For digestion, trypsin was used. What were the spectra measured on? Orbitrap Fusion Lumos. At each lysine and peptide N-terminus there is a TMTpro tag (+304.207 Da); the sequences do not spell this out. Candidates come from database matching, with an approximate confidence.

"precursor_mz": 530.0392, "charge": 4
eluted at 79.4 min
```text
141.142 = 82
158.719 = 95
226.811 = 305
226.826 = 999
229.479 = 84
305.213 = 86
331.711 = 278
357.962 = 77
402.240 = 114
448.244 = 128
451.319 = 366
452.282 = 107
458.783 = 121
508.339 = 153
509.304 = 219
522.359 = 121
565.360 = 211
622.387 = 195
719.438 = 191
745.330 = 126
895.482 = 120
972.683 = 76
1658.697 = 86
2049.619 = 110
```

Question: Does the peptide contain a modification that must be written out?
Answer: No, none.

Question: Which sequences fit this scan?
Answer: FGISEGMVMAAGPGGK
Reliability: firm

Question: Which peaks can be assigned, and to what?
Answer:
305.21,intact tag
331.71,y4(2+)
451.32,y1
452.28,b1
508.34,y2
509.30,b2
565.36,y3
622.39,b3
719.44,y5
895.48,b6

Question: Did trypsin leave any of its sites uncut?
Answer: None.

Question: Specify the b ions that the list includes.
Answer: b1, b2, b3 and b6.